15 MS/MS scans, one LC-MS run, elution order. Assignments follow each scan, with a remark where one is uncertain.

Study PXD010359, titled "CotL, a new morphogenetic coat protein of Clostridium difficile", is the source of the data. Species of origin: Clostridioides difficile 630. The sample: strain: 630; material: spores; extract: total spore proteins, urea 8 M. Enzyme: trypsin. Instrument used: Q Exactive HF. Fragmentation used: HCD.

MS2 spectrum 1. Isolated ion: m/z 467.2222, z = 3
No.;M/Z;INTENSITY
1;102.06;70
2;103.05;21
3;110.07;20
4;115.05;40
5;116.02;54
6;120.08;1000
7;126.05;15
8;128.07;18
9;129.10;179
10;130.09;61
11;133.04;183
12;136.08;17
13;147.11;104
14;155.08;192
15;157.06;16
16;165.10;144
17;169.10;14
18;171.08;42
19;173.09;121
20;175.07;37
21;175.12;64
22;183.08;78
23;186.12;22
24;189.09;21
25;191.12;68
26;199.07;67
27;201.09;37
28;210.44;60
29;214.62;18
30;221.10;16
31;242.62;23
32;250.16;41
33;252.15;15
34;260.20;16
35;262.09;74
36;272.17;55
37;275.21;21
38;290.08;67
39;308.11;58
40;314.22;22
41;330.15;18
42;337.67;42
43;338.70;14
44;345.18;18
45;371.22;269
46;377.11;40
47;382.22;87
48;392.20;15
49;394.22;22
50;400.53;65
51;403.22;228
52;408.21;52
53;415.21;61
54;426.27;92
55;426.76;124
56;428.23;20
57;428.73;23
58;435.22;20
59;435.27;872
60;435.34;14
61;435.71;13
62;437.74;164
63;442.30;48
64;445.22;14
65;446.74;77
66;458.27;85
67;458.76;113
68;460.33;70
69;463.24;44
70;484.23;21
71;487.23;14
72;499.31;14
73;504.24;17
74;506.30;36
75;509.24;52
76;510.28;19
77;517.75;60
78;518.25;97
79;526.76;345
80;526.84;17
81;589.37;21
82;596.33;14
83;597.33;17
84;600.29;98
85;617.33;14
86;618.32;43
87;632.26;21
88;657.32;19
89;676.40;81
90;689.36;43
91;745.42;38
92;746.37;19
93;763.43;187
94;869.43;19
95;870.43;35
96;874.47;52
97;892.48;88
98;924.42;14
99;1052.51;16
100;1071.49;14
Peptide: EAFC[+57.0215]ESSEK[+57.0215]KK
Certainty: moderate
Alternatives: EAFC[+57.0215]ESSEKK[+57.0215]K (very weak)
The peaks do not settle the modification site.
Ions assigned for the first candidate:
- 102.06: a1
- 120.08: imm F
- 129.10: y1-H2O
- 130.09: y1-NH3
- 133.04: imm C(cam)
- 147.11: y1
- 157.06: internal SS-H2O
- 173.09: a2
- 175.07: internal SS
- 183.08: b2-H2O
- 201.09: b2
- 262.09: internal C[+57.0215]E-CO
- 275.21: y2
- 290.08: internal C[+57.0215]E
- 308.11: internal FC[+57.0215]
- 314.22: internal K[+57.0215]K
- 330.15: b3-H2O
- 338.70: y5++
- 377.11: internal C[+57.0215]ES
- 382.22: y6++
- 400.53: y9+++
- 437.74: y7-H2O++
- 446.74: y7++
- 460.33: y3
- 517.75: y8-H2O++
- 518.25: y8-NH3++
- 526.76: y8++
- 589.37: y4
- 600.29: y9++
- 676.40: y5
- 745.42: y6-H2O
- 763.43: y6
- 874.47: y7-H2O
- 892.48: y7
- 1052.51: y8

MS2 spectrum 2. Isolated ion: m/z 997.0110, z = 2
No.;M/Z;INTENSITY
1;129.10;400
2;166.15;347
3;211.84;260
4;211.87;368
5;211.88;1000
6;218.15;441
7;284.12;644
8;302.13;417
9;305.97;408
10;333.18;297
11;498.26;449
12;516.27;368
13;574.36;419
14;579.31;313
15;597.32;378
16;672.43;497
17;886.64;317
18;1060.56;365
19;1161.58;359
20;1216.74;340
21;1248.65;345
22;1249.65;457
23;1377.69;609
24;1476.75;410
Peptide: ATELTVESTNEKDLKDAK as its M+1 isotope
Certainty: strong
Ions assigned:
- 129.10: y1-H2O
- 218.15: y2
- 284.12: b3-H2O
- 302.13: b3
- 333.18: y3
- 498.26: b5-H2O
- 516.27: b5
- 574.36: y5
- 597.32: b6-H2O
- 1060.56: y9
- 1248.65: y11
- 1249.65: y11 iso1
- 1377.69: y12
- 1476.75: y13

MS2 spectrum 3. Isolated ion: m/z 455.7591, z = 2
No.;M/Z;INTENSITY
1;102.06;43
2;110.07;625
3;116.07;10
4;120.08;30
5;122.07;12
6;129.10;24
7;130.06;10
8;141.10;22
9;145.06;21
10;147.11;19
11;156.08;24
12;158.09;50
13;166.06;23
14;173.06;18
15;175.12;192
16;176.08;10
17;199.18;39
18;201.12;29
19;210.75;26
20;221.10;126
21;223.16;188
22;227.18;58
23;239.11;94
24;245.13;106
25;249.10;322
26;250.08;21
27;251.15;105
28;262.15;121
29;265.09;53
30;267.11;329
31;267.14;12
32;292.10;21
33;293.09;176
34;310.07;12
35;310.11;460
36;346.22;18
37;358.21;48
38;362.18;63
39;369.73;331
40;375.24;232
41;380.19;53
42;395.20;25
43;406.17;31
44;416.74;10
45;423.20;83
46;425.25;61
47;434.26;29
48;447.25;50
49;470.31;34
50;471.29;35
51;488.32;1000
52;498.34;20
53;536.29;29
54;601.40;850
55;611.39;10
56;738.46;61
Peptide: [+43.0058]-EHILLSR
Certainty: strong
Ions assigned:
- 102.06: imm E
- 110.07: imm H
- 145.06: a1
- 158.09: y1-NH3
- 173.06: b1
- 175.12: y1
- 199.18: internal IL-CO
- 201.12: internal LS
- 223.16: internal HI-CO
- 227.18: internal IL
- 245.13: y2-NH3
- 251.15: internal HI
- 262.15: y2
- 292.10: b2-H2O
- 310.11: b2
- 358.21: y3-NH3
- 369.73: y6++
- 375.24: y3
- 395.20: a3
- 423.20: b3
- 447.25: parent-NH3++
- 470.31: y4-H2O
- 471.29: y4-NH3
- 488.32: y4
- 536.29: b4
- 601.40: y5
- 738.46: y6

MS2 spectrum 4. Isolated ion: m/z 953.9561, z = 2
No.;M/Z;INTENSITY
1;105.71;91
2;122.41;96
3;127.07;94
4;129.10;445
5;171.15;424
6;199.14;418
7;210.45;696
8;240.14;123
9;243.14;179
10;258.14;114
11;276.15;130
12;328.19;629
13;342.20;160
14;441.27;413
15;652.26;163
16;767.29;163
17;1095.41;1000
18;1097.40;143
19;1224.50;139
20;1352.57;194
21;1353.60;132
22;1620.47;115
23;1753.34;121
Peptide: VVELLEKPAC[+57.0215]DC[+57.0215]TDEK as its M+1 isotope
Certainty: very strong
Ions assigned:
- 129.10: y1-H2O
- 171.15: a2
- 199.14: b2
- 243.14: internal EL
- 258.14: y2-H2O
- 276.15: y2
- 328.19: b3
- 342.20: internal VEL
- 441.27: b4
- 652.26: y5
- 767.29: y6
- 1095.41: y9

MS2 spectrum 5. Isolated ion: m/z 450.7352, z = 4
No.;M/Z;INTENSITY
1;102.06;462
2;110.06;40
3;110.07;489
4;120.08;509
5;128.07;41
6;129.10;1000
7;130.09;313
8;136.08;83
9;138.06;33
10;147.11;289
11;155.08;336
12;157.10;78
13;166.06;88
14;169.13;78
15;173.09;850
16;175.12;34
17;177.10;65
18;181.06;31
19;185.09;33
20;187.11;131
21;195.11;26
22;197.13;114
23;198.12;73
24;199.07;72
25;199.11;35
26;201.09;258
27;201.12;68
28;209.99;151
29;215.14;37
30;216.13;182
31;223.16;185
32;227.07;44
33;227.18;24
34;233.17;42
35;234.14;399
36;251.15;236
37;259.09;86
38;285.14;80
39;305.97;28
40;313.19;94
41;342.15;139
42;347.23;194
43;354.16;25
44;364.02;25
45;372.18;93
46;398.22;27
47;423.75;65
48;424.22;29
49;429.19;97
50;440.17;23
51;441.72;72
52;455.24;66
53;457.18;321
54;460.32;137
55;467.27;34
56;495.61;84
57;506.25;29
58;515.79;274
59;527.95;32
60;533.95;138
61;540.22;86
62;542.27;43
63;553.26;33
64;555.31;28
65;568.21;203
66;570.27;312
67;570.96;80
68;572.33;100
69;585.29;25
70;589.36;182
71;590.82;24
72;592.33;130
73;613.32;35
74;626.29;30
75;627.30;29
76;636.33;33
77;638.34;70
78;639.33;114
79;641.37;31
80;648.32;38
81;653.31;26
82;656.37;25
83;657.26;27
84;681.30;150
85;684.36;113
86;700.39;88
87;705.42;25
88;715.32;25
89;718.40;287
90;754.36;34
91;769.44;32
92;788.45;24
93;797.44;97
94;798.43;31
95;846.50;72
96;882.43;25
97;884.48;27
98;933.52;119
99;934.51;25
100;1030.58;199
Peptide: AEN[+0.9840]GFHLPSKEEILSK
Certainty: strong
Ions assigned:
- 102.06: imm E
- 110.07: imm H
- 120.08: imm F
- 129.10: y1-H2O
- 130.09: y1-NH3
- 147.11: y1
- 157.10: internal PS-CO
- 173.09: a2
- 185.09: internal PS
- 201.09: b2
- 201.12: internal LS
- 216.13: y2-H2O
- 223.16: internal HL-CO
- 227.18: internal IL
- 234.14: y2
- 251.15: internal HL
- 259.09: internal EE
- 285.14: internal FH
- 313.19: internal PSK
- 342.15: internal GFH
- 347.23: y3
- 354.16: internal EEI-H2O
- 372.18: internal EEI
- 423.75: y7++
- 455.24: internal GFHL
- 457.18: internal N[+0.9840]GFH
- 460.32: y4
- 467.27: y8++
- 495.61: y13+++
- 515.79: y9++
- 533.95: y14+++
- 572.33: y10++
- 589.36: y5
- 657.26: b6
- 684.36: internal PSKEEI
- 700.39: y6-H2O
- 718.40: y6
- 846.50: y7
- 933.52: y8
- 1030.58: y9

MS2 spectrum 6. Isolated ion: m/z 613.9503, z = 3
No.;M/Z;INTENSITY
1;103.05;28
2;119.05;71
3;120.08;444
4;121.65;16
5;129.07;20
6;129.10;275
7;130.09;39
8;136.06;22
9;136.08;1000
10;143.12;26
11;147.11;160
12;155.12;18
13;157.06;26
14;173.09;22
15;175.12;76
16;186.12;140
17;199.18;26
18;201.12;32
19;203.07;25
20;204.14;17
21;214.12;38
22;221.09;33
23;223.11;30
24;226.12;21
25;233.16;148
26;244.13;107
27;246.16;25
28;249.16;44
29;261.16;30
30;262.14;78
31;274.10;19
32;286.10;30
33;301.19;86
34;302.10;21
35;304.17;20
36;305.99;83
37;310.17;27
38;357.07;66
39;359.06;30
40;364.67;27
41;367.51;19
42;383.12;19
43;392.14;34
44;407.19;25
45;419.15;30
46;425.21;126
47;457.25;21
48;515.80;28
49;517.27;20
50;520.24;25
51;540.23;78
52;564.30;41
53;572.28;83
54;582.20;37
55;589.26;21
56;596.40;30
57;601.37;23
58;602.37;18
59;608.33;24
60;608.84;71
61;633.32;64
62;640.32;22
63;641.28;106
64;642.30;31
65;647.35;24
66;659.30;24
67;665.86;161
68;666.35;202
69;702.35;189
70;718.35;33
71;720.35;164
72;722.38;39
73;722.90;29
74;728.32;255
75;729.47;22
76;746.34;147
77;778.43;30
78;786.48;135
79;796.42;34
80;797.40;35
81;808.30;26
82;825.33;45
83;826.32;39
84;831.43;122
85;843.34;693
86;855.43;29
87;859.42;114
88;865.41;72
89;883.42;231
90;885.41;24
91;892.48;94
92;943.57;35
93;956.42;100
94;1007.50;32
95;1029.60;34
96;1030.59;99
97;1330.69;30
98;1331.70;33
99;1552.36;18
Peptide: KDEFLSYIN[+0.9840]STDYDK as its M+1 isotope
Certainty: strong
Ions assigned:
- 120.08: imm F
- 129.10: y1-H2O
- 130.09: y1-NH3
- 136.08: imm Y
- 147.11: y1
- 201.12: internal LS
- 203.07: internal N[+0.9840]S
- 226.12: b2-H2O
- 233.16: internal FL-CO
- 244.13: b2
- 261.16: internal FL
- 262.14: y2
- 407.19: y3-H2O
- 425.21: y3
- 520.24: b4
- 540.23: y4
- 633.32: b5
- 641.28: y5
- 702.35: b6-H2O
- 720.35: b6
- 825.33: y7-H2O
- 826.32: y7-NH3
- 843.34: y7
- 855.43: a7
- 865.41: b7-H2O
- 883.42: b7
- 956.42: y8

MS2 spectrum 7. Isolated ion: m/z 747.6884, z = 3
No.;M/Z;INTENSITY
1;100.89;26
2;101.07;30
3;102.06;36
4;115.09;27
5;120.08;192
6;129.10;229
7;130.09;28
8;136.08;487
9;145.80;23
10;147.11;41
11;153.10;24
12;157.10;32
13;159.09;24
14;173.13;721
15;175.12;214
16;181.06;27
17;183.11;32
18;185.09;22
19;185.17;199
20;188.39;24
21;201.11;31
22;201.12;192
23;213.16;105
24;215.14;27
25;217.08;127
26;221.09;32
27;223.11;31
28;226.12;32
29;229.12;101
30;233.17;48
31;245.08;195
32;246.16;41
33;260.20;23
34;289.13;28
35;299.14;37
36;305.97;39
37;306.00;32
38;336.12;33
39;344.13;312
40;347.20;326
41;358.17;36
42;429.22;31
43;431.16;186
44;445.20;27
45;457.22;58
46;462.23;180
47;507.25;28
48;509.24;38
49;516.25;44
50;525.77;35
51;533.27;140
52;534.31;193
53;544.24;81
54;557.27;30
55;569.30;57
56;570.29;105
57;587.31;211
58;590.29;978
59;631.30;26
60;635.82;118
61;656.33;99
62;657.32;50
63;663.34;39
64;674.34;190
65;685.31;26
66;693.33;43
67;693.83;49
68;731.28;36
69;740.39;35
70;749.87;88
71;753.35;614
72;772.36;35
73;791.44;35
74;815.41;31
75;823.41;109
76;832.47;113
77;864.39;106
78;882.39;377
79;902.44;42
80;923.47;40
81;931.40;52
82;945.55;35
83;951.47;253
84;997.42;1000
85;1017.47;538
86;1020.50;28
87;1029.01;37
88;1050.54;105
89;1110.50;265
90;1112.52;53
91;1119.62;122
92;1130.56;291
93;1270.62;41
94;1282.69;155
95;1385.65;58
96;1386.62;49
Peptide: SKGNTVSPMDIIDEYGADTAR as its M+1 isotope
Certainty: very strong
Ions assigned:
- 102.06: imm E
- 136.08: imm Y
- 157.10: internal SP-CO
- 173.13: internal TV-CO
- 175.12: y1
- 183.11: internal TV-H2O
- 185.09: internal SP
- 201.12: internal TV
- 217.08: internal DT
- 221.09: internal YG
- 223.11: y4-NH3++
- 229.12: internal DI
- 245.08: internal DE
- 246.16: y2
- 344.13: internal PMD
- 347.20: y3
- 431.16: internal SPMD
- 445.20: y4-NH3
- 457.22: internal PMDI
- 462.23: y4
- 509.24: b10++
- 533.27: y5
- 557.27: b11-NH3++
- 569.30: b6-H2O
- 570.29: b6-NH3
- 587.31: b6
- 590.29: y6
- 656.33: b7-H2O
- 657.32: b7-NH3
- 674.34: b7
- 753.35: y7
- 864.39: y8-H2O
- 882.39: y8
- 902.44: b9
- 997.42: y9
- 1017.47: b10
- 1110.50: y10
- 1130.56: b11

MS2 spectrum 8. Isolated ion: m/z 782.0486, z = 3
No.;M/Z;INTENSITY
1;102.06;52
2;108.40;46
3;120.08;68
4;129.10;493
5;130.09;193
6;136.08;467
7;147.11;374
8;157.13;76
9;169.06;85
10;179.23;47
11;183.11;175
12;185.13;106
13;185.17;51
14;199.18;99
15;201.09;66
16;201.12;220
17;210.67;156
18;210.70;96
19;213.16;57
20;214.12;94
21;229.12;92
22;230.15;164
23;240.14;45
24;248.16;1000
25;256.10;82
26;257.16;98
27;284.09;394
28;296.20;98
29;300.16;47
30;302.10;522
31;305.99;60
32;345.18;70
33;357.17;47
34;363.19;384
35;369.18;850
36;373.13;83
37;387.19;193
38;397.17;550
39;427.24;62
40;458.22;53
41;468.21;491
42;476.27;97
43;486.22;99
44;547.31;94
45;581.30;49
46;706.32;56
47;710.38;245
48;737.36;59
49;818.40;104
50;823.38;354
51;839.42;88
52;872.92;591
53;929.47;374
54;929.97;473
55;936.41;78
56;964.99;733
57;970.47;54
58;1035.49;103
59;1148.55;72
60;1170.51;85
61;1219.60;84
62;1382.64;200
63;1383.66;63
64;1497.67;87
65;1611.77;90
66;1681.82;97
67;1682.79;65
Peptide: EGDIAIVGDRYDSIEYAIDTK as its M+1 isotope
Certainty: very strong
Ions assigned:
- 102.06: a1
- 129.10: y1-H2O
- 130.09: y1-NH3
- 136.08: imm Y
- 147.11: y1
- 157.13: internal IA-CO
- 169.06: b2-H2O
- 183.11: internal SI-H2O
- 185.13: internal IA
- 185.17: internal IV-CO
- 201.12: internal SI
- 213.16: internal IV
- 229.12: internal DI
- 230.15: y2-H2O
- 248.16: y2
- 284.09: b3-H2O
- 300.16: internal DIA
- 302.10: b3
- 345.18: y3-H2O
- 357.17: internal GDIA
- 363.19: y3
- 397.17: b4-H2O
- 458.22: a5
- 468.21: b5-H2O
- 476.27: y4
- 486.22: b5
- 547.31: y5
- 581.30: b6-H2O
- 710.38: y6
- 737.36: y12++
- 823.38: y14++
- 839.42: y7
- 872.92: y15++
- 929.47: y16++
- 929.97: y16++ iso1
- 964.99: y17++

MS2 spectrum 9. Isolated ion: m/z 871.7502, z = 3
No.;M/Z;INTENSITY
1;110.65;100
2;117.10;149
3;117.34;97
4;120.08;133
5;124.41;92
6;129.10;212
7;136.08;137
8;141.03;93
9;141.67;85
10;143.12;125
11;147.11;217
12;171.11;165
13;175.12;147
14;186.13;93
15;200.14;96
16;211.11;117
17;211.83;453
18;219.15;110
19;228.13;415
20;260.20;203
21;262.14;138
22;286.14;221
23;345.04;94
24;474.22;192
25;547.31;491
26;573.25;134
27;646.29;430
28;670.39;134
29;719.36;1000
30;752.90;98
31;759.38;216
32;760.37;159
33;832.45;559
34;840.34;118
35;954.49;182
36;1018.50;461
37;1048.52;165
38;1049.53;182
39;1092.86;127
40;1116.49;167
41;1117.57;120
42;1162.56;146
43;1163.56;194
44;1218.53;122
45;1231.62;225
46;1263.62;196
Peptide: IGSDC[+57.0215]IIGMNSSITNSEIGDGTEIK as its M+2 isotope
Certainty: strong
Ions assigned:
- 129.10: y1-H2O
- 143.12: a2
- 147.11: y1
- 171.11: b2
- 260.20: y2
- 286.14: internal IGD
- 547.31: y5
- 646.29: b6
- 719.36: y7
- 759.38: b7
- 832.45: y8
- 1048.52: y10
- 1162.56: y11
- 1163.56: y11 iso1
- 1218.53: b12-NH3
- 1263.62: y12

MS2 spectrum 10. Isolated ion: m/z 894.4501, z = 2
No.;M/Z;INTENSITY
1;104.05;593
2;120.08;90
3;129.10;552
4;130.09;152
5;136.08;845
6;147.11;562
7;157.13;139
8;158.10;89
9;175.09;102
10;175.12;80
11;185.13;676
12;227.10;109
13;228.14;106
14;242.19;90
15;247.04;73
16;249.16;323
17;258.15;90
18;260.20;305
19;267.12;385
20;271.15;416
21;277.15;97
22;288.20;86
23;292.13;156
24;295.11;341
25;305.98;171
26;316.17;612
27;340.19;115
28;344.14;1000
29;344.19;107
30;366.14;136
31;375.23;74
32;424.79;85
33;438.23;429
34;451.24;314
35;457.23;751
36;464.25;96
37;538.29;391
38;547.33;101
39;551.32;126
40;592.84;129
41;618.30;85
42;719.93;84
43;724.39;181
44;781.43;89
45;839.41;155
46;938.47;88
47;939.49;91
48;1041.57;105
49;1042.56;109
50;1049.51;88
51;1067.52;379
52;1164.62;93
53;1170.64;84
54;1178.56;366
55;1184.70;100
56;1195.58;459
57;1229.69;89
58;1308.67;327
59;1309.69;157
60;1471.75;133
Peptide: LAMYIQEVDSVYDLK as its M+1 isotope
Certainty: very strong
Ions assigned:
- 104.05: imm M
- 129.10: y1-H2O
- 130.09: y1-NH3
- 136.08: imm Y
- 147.11: y1
- 157.13: a2
- 185.13: b2
- 242.19: y2-H2O
- 249.16: internal YI-CO
- 260.20: y2
- 267.12: internal MY-CO
- 277.15: internal YI
- 295.11: internal MY
- 316.17: b3
- 344.14: internal EVD
- 375.23: y3
- 538.29: y4
- 724.39: y6
- 839.41: y7
- 938.47: y8
- 1049.51: y9-H2O
- 1067.52: y9
- 1178.56: y10-NH3
- 1195.58: y10
- 1308.67: y11
- 1471.75: y12

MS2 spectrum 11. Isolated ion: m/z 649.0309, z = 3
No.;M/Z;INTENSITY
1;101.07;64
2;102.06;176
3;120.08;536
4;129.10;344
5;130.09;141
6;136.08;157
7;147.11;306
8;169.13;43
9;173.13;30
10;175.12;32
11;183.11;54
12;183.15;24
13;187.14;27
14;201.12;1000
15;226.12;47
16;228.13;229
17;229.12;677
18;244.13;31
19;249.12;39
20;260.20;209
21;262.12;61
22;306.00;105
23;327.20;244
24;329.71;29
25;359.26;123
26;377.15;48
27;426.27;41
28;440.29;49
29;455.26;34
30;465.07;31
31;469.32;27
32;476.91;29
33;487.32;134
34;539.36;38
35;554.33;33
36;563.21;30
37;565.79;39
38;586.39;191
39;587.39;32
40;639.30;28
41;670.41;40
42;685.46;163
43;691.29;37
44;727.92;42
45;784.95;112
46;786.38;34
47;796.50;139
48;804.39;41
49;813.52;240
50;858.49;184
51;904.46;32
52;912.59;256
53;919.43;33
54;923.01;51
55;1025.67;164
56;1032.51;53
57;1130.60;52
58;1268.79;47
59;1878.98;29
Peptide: VEFNDADKLVQVVQVIK as its M+1 isotope
Certainty: very strong
Ions assigned:
- 101.07: imm Q
- 102.06: imm E
- 120.08: imm F
- 129.10: y1-H2O
- 130.09: y1-NH3
- 147.11: y1
- 201.12: a2
- 228.13: internal VQ
- 229.12: b2
- 244.13: internal DK
- 260.20: y2
- 262.12: internal FN
- 327.20: internal VQV
- 359.26: y3
- 377.15: internal FND
- 426.27: internal VQVV
- 440.29: internal LVQV
- 455.26: internal QVVQ
- 469.32: y4-H2O
- 487.32: y4
- 586.39: y5
- 670.41: y12++
- 685.46: y6
- 727.92: y13++
- 784.95: y14++
- 796.50: y7-NH3
- 813.52: y7
- 858.49: y15++
- 912.59: y8
- 923.01: y16++
- 1025.67: y9
- 1032.51: b9
- 1268.79: y11

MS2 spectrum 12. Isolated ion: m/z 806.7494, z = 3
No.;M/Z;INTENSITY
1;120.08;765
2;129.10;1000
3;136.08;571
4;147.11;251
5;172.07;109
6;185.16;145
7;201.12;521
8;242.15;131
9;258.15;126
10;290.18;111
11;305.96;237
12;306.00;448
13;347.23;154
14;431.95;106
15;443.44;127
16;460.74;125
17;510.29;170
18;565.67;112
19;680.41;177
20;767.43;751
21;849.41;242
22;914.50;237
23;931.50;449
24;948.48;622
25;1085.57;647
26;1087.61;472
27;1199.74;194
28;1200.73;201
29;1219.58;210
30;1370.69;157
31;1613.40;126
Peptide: IKGTYDGNVVGDLGNFSGLYSLK as its M+1 isotope
Certainty: strong
Ions assigned:
- 120.08: imm F
- 129.10: y1-H2O
- 136.08: imm Y
- 147.11: y1
- 172.07: internal GN
- 201.12: internal SL
- 258.15: internal SGL
- 347.23: y3
- 510.29: y4
- 767.43: y7
- 849.41: b8
- 914.50: y8
- 948.48: b9
- 1085.57: y10
- 1219.58: b12
- 1370.69: y13

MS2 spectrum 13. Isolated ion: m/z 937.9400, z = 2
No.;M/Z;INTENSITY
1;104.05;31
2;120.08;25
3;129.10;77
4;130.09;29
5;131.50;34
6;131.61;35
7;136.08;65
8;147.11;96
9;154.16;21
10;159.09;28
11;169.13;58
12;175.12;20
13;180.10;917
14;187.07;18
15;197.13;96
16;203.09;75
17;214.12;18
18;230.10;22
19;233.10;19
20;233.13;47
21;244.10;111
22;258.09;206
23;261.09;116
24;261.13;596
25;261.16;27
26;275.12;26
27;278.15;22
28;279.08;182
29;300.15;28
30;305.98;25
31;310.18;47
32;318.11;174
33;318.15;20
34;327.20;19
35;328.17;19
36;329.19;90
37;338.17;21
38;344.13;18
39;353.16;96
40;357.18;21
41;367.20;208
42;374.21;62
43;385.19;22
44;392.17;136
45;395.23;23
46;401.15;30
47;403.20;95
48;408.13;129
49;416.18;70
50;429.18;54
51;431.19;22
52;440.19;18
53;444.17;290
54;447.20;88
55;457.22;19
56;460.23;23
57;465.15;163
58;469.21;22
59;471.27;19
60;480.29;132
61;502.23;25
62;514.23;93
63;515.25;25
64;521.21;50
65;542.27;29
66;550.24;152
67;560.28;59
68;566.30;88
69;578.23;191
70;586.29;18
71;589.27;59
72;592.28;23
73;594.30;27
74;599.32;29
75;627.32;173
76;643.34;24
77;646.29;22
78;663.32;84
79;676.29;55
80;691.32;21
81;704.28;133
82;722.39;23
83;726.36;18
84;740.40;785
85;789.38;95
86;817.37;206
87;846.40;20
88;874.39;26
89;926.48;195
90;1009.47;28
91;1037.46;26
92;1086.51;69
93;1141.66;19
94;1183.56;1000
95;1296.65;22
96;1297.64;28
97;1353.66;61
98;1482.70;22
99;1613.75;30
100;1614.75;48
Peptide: IM[+15.9949]MEGIPC[+57.0215]WPYIGYK as its M+1 isotope
Certainty: very strong
Ions assigned:
- 104.05: imm M
- 129.10: y1-H2O
- 130.09: y1-NH3
- 136.08: imm Y
- 147.11: y1
- 159.09: imm W
- 187.07: internal EG
- 197.13: b2-CH4SO
- 230.10: internal PC[+57.0215]-CO
- 233.10: internal ME-CO
- 233.13: a2
- 258.09: internal PC[+57.0215]
- 261.09: internal ME
- 261.13: b2
- 279.08: internal M[+15.9949]M
- 300.15: internal EGI
- 310.18: y2
- 318.11: internal MEG
- 328.17: b3-CH4SO
- 367.20: y3
- 374.21: internal PYI
- 392.17: b3
- 408.13: internal M[+15.9949]ME
- 444.17: internal PC[+57.0215]W
- 447.20: internal WPY
- 457.22: b4-CH4SO
- 465.15: internal M[+15.9949]MEG
- 480.29: y4
- 514.23: b5-CH4SO
- 521.21: b4
- 550.24: a5
- 560.28: internal WPYI
- 578.23: b5
- 592.28: y9++
- 627.32: b6-CH4SO
- 643.34: y5
- 663.32: a6
- 691.32: b6
- 704.28: internal PC[+57.0215]WPY
- 740.40: y6
- 817.37: internal PC[+57.0215]WPYI
- 926.48: y7
- 1086.51: y8
- 1183.56: y9
- 1296.65: y10
- 1297.64: y10 iso1
- 1353.66: y11
- 1482.70: y12
- 1613.75: y13
- 1614.75: y13 iso1

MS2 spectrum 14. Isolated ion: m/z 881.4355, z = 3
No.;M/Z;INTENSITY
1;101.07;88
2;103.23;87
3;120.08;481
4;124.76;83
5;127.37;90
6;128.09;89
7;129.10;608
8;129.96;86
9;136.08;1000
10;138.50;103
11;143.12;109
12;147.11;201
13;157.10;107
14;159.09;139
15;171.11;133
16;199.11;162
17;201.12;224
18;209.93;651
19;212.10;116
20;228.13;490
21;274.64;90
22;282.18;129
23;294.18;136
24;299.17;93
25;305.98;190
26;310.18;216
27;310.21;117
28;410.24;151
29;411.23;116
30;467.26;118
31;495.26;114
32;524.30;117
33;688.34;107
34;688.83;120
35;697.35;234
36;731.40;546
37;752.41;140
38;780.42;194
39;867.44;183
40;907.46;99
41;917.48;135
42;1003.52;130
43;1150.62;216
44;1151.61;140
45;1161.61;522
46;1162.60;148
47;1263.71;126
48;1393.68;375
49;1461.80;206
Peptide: GLGANVIAFDQYPNSDLN[+0.9840]DILTYK
Certainty: strong
Ions assigned:
- 101.07: imm Q
- 120.08: imm F
- 129.10: y1-H2O
- 136.08: imm Y
- 143.12: a2
- 147.11: y1
- 171.11: b2
- 212.10: internal PN
- 228.13: b3
- 299.17: b4
- 310.18: y2
- 411.23: y3
- 495.26: b6-NH3
- 524.30: y4
- 688.34: y12-H2O++
- 688.83: y12-NH3++
- 697.35: y12++
- 752.41: y6
- 867.44: y7
- 1393.68: y12

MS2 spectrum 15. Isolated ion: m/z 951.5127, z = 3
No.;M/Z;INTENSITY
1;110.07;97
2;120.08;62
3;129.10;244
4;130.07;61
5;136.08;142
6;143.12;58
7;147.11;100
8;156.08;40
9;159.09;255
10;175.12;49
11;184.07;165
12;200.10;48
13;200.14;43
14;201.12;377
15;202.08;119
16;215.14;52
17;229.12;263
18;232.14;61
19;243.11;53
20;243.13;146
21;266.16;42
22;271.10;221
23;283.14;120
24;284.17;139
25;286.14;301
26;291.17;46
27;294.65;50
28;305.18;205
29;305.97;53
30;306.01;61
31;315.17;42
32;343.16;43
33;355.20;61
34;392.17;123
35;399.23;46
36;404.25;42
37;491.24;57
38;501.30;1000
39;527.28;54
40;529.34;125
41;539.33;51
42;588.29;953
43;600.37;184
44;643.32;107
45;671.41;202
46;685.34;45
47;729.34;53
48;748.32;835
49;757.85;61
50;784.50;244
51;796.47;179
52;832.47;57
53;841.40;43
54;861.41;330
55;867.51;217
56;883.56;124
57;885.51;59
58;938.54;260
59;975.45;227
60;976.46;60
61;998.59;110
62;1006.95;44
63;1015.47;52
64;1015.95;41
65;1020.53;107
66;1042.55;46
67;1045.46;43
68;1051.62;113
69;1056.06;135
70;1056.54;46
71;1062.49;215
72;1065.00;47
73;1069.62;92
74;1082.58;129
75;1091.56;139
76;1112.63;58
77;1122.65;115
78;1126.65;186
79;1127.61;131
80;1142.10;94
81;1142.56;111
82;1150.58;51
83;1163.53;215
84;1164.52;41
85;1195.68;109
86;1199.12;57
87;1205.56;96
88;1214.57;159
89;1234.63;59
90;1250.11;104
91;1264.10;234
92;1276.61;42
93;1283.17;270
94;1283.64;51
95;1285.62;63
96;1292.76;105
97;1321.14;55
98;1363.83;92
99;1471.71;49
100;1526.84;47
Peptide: VKQELADQGLLVEDWGGEVIAVPVSAK as its M+2 isotope
Certainty: very strong
Ions assigned:
- 129.10: y1-H2O
- 147.11: y1
- 159.09: imm W
- 200.14: y2-H2O
- 201.12: y2-NH3
- 286.14: internal GEV
- 291.17: b5-NH3++
- 305.18: y3
- 343.16: internal GGEV
- 355.20: internal PVSA
- 399.23: internal GEVI
- 404.25: y4
- 501.30: y5
- 600.37: y6
- 671.41: y7
- 784.50: y8
- 883.56: y9
- 1051.62: y11-H2O
- 1069.62: y11
- 1082.58: b10
- 1091.56: y21++
- 1126.65: y12
- 1195.68: b11